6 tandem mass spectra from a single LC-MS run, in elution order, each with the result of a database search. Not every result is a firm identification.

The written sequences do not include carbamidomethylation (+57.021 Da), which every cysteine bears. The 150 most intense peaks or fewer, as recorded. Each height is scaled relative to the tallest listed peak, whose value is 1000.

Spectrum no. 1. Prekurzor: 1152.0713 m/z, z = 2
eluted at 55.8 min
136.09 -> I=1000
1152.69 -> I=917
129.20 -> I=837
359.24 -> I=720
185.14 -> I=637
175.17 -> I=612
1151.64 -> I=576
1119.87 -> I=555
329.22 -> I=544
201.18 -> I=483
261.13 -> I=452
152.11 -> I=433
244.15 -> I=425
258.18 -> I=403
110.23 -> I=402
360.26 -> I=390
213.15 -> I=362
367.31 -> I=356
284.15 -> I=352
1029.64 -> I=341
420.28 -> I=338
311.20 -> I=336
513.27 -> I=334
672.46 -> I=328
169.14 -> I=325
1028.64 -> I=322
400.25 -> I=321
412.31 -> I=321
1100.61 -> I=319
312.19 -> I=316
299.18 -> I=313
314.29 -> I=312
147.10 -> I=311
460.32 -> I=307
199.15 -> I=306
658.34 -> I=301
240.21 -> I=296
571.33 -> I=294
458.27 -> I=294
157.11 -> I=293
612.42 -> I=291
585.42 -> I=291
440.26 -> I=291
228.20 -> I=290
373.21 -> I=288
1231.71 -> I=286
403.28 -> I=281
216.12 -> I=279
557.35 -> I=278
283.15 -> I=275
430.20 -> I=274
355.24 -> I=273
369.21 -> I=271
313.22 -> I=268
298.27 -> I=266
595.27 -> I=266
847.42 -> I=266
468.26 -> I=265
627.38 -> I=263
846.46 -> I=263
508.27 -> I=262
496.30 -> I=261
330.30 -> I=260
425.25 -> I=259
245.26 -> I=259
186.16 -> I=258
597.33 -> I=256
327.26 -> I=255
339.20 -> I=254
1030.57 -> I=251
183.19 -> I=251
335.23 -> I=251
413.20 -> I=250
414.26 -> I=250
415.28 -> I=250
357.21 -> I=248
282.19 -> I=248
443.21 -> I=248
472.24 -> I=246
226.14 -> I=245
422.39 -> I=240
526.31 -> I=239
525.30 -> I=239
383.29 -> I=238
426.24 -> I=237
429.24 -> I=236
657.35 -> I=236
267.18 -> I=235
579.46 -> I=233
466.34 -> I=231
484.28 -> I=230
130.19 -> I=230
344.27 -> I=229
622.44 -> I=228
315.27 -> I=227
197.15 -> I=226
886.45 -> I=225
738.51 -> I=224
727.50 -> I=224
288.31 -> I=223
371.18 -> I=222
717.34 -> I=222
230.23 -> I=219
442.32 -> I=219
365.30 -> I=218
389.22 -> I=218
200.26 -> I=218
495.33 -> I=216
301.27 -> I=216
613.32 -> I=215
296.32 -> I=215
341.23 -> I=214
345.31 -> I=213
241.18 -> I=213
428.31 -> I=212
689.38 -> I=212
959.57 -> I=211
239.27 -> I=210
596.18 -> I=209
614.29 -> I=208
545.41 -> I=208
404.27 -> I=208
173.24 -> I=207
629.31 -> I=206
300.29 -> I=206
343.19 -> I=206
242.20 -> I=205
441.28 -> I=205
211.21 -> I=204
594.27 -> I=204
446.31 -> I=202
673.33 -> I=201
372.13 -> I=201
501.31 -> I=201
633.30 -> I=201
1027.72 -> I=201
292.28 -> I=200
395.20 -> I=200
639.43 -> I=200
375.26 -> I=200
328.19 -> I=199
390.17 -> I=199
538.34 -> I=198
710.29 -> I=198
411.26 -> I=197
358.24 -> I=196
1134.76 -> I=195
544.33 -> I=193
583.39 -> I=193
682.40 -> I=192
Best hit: ALNEEGISAWMLTGAYHVPSR selected as M+1, probability 99%
Interpreted peaks: 110.23 [immonium H], 136.09 [immonium Y], 157.11 [a2 or y1-18], 175.17 [y1], 185.14 [b2], 282.19 [b3-17], 299.18 [b3], 359.24 [y3], 411.26 [b4-17], 428.31 [b4], 458.27 [y4], 557.35 [b5], 595.27 [y5], 597.33 [b6-17], 710.29 [b7-17], 727.50 [b7], 886.45 [y8], 1100.61 [y10], 1231.71 [y11]

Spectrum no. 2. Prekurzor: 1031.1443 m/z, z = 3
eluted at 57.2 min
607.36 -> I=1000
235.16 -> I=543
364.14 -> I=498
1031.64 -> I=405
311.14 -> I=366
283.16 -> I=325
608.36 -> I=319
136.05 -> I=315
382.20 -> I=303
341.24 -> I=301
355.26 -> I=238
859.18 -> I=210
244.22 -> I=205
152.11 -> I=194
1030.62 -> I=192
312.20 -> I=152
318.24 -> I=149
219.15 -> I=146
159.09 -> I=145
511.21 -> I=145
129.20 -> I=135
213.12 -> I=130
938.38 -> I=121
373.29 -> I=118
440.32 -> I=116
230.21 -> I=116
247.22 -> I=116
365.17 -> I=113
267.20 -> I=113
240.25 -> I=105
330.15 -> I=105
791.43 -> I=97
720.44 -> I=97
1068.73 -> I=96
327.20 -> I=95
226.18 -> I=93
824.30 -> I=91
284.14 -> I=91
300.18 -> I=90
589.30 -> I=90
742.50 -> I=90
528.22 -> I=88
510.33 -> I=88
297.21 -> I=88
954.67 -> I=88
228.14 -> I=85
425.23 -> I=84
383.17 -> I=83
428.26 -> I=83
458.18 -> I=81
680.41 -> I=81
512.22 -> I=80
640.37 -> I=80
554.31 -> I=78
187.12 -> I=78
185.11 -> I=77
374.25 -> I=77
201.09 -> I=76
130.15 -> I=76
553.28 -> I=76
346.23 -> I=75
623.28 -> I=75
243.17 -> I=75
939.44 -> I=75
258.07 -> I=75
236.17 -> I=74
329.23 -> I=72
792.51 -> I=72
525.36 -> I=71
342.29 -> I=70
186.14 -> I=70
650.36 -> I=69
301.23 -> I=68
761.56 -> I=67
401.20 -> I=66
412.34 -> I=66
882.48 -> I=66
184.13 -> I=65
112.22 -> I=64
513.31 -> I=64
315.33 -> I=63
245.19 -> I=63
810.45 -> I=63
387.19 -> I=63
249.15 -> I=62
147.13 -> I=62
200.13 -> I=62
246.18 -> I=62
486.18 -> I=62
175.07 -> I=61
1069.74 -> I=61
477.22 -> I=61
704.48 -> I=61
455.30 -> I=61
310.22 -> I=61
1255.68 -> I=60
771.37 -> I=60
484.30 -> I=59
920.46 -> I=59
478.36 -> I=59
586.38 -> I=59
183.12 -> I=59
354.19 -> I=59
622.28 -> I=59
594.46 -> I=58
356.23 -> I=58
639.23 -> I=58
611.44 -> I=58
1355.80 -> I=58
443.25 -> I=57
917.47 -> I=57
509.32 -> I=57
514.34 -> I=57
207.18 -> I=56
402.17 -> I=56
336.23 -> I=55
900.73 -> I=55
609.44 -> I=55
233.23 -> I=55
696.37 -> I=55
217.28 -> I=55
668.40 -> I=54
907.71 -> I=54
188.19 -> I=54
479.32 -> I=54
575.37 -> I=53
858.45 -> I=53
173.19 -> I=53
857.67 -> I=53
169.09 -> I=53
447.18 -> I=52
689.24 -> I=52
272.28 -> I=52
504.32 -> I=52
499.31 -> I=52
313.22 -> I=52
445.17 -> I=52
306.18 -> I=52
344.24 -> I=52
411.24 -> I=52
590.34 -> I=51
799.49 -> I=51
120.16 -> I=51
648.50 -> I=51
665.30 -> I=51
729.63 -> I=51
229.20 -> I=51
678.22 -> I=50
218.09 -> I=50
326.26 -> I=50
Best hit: M[+15.9949]YAEQGGANPDQVLNMTWNYAIPHEPK selected as M+1, probability 85%; M[+15.9949]YAEQGGANPDQVLNMTWN[+0.9840]YAIPHEPK, probability 10%
Either deamidation, or the instrument picked a heavier isotope.
Interpreted peaks, taking the likeliest candidate: 129.20 [y1-18], 136.05 [immonium Y], 147.13 [y1], 159.09 [immonium W], 226.18 [y2-18], 244.22 [y2], 283.16 [a2], 311.14 [b2], 354.19 [a3], 355.26 [y3-18], 364.14 [b3-18], 365.17 [b3-18 isotope], 373.29 [y3], 382.20 [b3], 383.17 [b3 isotope], 510.33 [y4], 511.21 [b4], 589.30 [y5-18], 607.36 [y5], 608.36 [y5 isotope], 622.28 [b5-17], 639.23 [b5], 696.37 [b6], 720.44 [y6], 791.43 [y7], 824.30 [b8], 938.38 [b9], 939.44 [b9 isotope], 954.67 [y8], 1355.80 [y11]

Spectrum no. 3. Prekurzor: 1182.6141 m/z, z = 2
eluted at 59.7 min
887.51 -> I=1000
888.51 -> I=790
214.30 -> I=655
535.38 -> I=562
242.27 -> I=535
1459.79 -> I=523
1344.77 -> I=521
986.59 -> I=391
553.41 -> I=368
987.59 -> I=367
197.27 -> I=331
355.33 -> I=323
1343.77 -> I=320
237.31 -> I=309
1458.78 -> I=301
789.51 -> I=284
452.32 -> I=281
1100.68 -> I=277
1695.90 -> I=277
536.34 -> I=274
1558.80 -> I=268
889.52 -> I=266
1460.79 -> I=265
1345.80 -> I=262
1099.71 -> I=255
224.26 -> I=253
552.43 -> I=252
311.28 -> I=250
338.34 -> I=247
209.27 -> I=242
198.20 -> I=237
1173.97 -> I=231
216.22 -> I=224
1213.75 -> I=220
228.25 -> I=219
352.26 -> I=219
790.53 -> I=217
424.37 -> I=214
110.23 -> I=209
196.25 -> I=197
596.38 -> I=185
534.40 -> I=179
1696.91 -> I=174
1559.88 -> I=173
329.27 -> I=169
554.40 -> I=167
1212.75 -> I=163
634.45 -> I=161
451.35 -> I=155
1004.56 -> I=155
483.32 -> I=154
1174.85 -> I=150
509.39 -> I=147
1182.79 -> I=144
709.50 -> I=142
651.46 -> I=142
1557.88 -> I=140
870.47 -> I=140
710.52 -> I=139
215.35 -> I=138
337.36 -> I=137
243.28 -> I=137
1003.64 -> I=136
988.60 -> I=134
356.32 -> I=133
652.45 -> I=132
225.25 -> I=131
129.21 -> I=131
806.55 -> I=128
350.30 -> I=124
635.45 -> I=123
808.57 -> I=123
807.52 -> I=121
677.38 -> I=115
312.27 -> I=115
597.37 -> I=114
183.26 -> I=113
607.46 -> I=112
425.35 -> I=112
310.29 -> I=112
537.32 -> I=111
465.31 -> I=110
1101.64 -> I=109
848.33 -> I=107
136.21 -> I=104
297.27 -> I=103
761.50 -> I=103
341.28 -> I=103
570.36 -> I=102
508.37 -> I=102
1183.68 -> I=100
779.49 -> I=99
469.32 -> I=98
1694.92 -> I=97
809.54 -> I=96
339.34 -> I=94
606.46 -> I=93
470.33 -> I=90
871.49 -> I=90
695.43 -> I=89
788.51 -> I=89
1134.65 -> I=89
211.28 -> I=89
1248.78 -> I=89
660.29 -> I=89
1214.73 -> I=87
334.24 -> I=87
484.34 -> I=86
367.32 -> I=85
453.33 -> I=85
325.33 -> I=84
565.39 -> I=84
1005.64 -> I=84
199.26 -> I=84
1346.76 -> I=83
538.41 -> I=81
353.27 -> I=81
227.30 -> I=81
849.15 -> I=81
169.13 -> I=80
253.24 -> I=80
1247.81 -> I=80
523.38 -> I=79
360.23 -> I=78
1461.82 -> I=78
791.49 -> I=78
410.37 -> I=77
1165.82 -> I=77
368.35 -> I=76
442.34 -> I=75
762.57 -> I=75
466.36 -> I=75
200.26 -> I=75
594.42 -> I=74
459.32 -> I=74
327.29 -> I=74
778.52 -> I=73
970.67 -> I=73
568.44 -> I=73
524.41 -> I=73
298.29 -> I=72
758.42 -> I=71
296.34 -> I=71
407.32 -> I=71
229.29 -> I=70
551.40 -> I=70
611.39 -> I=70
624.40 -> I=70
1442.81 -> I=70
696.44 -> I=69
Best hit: QLINTVHVDMLIVPLRDEEE selected as M+1, probability 60%; anything else, probability 40%
Interpreted peaks: 110.23 [immonium H], 214.30 [a2], 224.26 [b2-18], 242.27 [b2], 327.29 [a3], 337.36 [b3-18], 338.34 [b3-17], 355.33 [b3], 451.35 [b4-18], 452.32 [b4-17], 453.33 [b4-17 isotope], 469.32 [b4], 552.43 [b5-18], 553.41 [b5-17], 554.40 [b5-17 isotope], 570.36 [b5], 651.46 [b6-18], 660.29 [y5-17], 677.38 [y5], 778.52 [a7], 779.49 [y13(2+)], 788.51 [b7-18], 789.51 [b7-17], 806.55 [b7], 870.47 [y7-17], 871.49 [y7-17 isotope], 887.51 [y7], 986.59 [y8], 1003.64 [b9-17], 1099.71 [y9], 1134.65 [b10-17], 1212.75 [y10], 1247.81 [b11-17], 1343.77 [y11], 1458.78 [y12], 1557.88 [y13], 1694.92 [y14]

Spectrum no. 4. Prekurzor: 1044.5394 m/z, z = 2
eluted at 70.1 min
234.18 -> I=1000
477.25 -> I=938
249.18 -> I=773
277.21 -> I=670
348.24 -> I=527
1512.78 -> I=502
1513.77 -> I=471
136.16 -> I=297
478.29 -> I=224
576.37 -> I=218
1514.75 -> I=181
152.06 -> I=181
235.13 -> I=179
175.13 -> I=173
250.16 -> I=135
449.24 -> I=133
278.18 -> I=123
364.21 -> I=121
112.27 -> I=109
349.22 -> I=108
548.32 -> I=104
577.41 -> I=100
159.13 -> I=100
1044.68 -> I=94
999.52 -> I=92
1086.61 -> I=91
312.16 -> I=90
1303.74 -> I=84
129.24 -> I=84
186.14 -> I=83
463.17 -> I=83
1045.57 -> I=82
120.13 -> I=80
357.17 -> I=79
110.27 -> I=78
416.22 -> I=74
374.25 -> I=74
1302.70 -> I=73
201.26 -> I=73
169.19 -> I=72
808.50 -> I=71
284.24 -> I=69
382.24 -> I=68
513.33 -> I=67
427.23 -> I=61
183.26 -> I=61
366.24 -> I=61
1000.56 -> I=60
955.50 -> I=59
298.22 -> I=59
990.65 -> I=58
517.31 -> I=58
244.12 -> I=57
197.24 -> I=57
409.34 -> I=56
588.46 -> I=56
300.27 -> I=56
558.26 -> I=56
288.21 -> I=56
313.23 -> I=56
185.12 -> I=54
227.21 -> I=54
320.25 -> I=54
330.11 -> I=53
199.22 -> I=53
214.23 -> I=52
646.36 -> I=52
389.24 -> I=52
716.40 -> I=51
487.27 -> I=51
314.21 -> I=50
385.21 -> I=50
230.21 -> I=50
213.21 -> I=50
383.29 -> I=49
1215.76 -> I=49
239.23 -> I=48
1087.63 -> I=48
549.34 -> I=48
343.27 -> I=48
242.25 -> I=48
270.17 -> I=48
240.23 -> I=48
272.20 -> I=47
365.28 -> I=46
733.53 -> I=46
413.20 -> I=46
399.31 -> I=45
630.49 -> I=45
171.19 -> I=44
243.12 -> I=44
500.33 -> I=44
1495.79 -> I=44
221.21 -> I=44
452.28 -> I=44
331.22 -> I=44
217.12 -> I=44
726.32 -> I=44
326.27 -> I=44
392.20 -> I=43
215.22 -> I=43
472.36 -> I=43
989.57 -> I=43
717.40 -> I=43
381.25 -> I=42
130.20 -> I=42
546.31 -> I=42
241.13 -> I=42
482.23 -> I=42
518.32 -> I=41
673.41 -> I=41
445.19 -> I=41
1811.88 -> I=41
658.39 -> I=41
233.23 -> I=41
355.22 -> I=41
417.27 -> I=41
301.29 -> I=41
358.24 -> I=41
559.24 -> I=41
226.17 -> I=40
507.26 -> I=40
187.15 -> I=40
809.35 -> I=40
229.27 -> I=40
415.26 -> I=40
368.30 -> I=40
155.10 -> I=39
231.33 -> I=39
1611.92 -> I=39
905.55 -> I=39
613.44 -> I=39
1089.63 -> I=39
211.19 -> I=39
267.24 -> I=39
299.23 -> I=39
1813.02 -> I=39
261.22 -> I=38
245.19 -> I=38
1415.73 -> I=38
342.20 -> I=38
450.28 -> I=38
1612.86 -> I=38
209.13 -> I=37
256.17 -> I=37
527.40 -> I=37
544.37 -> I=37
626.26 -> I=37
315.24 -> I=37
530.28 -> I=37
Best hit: [+26.0157]-IHAEVPLSEMFGYATQLR, probability 90%
Interpreted peaks: 112.27 [a1], 120.13 [immonium F], 136.16 [immonium Y], 175.13 [y1], 249.18 [a2], 277.21 [b2], 288.21 [y2], 320.25 [a3], 348.24 [b3], 399.31 [y3-17], 416.22 [y3], 449.24 [a4], 477.25 [b4], 478.29 [b4 isotope], 500.33 [y4-17], 517.31 [y4], 548.32 [a5], 576.37 [b5], 577.41 [b5 isotope], 588.46 [y5], 673.41 [b6], 808.50 [y7], 809.35 [y7 isotope], 955.50 [y8], 1086.61 [y9], 1087.63 [y9 isotope], 1302.70 [y11], 1415.73 [y12], 1495.79 [y13-17], 1512.78 [y13], 1513.77 [y13 isotope], 1611.92 [y14], 1612.86 [y14 isotope], 1811.88 [y16], 1813.02 [y16 isotope]

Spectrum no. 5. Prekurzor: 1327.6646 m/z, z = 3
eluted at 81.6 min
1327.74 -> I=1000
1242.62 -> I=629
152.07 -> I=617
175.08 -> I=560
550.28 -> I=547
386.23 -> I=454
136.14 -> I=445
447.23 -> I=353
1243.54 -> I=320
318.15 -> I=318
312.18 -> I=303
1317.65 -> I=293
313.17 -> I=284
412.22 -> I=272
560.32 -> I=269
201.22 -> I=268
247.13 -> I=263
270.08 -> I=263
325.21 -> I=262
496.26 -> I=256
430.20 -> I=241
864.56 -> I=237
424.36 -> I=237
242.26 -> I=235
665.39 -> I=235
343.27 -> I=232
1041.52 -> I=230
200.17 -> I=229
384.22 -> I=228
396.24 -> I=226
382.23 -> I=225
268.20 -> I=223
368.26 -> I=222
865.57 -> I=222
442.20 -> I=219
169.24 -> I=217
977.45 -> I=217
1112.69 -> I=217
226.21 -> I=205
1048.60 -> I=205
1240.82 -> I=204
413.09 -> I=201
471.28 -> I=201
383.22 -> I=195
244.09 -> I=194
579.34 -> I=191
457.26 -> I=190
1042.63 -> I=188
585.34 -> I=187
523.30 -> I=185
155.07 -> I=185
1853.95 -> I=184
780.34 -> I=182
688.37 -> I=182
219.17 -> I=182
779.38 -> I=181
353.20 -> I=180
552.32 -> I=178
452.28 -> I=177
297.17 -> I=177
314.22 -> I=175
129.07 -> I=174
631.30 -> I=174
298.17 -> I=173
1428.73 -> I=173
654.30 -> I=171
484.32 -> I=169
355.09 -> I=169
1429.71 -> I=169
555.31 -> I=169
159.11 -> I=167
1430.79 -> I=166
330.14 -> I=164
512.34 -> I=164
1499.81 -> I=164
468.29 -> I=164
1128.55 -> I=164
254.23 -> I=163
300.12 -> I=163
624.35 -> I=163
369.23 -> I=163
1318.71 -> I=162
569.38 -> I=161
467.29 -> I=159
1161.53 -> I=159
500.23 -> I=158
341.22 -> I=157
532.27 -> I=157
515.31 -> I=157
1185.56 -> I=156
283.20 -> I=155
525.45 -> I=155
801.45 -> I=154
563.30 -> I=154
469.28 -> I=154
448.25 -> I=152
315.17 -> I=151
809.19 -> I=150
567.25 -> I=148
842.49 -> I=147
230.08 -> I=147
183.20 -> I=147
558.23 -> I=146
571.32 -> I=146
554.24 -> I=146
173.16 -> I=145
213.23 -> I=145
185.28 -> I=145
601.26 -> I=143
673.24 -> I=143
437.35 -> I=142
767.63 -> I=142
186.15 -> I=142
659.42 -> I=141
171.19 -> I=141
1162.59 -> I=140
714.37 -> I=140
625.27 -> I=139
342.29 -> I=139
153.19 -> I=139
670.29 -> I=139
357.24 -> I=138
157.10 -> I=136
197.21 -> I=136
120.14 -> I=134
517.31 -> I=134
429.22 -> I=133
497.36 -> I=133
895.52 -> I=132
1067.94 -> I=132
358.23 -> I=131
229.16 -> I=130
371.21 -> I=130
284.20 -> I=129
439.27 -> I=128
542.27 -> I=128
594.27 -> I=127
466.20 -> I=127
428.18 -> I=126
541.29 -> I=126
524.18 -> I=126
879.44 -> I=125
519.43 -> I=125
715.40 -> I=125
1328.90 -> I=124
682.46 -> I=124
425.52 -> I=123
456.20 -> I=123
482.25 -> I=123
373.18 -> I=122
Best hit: IDIDQEKAQALGVSINDINTTLGAAWGGSYVNDFIDR selected as M+1, probability 80%; anything else, probability 20%
Interpreted peaks: 120.14 [immonium F], 136.14 [immonium Y], 157.10 [y1-18], 159.11 [immonium W], 175.08 [y1], 201.22 [a2], 229.16 [b2], 439.27 [b4-18], 457.26 [b4], 532.27 [y4-18], 550.28 [y4], 567.25 [b5-18], 585.34 [b5], 665.39 [y5], 714.37 [b6], 779.38 [y6], 842.49 [b7], 895.52 [b8-18], 1041.52 [y8 or b9], 1112.69 [b10], 1128.55 [y9], 1185.56 [y10], 1242.62 [y11], 1243.54 [y11 isotope], 1428.73 [y12], 1429.71 [y12 isotope], 1499.81 [y13]

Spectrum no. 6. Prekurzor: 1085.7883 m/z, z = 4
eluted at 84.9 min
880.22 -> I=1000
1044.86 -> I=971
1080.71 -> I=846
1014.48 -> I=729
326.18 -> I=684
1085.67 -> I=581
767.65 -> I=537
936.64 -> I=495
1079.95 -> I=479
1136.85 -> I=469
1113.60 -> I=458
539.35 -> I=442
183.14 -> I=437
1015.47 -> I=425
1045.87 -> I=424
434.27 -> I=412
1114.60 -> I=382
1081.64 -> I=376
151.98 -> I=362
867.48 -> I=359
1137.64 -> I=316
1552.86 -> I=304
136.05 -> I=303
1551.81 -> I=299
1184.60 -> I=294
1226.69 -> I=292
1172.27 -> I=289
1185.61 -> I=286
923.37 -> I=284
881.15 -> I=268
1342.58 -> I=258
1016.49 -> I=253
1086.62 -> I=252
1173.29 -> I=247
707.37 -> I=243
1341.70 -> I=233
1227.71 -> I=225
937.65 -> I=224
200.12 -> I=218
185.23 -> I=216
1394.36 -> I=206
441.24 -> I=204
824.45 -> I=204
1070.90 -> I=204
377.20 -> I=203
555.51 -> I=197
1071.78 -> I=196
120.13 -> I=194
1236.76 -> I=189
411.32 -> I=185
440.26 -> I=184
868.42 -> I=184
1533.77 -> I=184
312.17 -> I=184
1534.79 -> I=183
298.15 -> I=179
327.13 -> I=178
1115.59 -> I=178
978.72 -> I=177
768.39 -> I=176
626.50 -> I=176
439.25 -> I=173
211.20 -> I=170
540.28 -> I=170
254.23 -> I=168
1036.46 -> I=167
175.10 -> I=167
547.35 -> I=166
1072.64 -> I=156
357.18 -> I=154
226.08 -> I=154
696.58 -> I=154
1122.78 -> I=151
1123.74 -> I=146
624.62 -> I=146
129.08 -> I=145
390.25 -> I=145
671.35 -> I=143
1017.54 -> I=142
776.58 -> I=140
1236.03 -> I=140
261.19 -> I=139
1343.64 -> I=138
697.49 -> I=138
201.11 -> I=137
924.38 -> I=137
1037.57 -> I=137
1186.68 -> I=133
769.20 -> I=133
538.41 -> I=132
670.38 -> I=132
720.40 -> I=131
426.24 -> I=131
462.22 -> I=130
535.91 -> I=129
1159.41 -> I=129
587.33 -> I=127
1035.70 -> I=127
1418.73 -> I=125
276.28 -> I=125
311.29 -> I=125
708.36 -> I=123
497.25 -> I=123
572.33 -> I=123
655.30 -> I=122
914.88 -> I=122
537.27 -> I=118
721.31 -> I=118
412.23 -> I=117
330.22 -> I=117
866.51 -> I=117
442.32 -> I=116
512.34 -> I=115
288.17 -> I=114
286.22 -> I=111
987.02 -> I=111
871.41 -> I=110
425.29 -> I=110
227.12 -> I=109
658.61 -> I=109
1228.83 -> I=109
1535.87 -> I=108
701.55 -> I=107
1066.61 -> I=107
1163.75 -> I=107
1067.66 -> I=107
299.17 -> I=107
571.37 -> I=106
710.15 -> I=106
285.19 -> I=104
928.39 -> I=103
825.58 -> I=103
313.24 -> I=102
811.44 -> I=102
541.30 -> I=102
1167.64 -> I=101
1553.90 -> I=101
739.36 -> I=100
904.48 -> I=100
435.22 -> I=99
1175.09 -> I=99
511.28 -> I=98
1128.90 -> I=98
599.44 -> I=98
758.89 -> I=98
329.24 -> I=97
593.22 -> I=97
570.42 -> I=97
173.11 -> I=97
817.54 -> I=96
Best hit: RPLGDMPGVFNPH[+15.9949]DPQLSDALAQVTDPIDIVFCCLGTTR selected as M+1, probability 40%; RPLGDMPGVFNPHDP[+15.9949]QLSDALAQVTDPIDIVFCCLGTTR selected as M+1, probability 30%; RPLGDMPGVFNP[+15.9949]HDPQLSDALAQVTDPIDIVFCCLGTTR selected as M+1, probability 15%; anything else, probability 15%
Localization is not certain.
Interpreted peaks, taking the likeliest candidate: 120.13 [immonium F], 175.10 [y1], 254.23 [b2], 276.28 [y2], 377.20 [y3], 434.27 [y4], 435.22 [y4 isotope], 535.91 [b10(2+)], 539.35 [b5], 540.28 [b5 isotope], 547.35 [y5], 670.38 [b6], 707.37 [y6], 708.36 [y6 isotope], 824.45 [b8], 825.58 [b8 isotope], 867.48 [y7], 868.42 [y7 isotope], 1014.48 [y8], 1015.47 [y8 isotope], 1113.60 [y9], 1114.60 [y9 isotope], 1167.64 [b11-17], 1184.60 [b11], 1226.69 [y10], 1227.71 [y10 isotope], 1341.70 [y11], 1533.77 [y13-18], 1551.81 [y13], 1552.86 [y13 isotope]

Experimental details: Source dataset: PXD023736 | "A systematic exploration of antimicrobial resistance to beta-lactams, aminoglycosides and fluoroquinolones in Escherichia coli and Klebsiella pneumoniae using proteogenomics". Sampled organism(s): Escherichia coli. Experimental condition: material: cell pellet; medium: Mueller-Hinton II broth; time: overnight culture. The peptides come from proteins digested with trypsin. These are HCD spectra acquired on Orbitrap Fusion Lumos. MS2 resolution: low (0.5 m/z tolerance).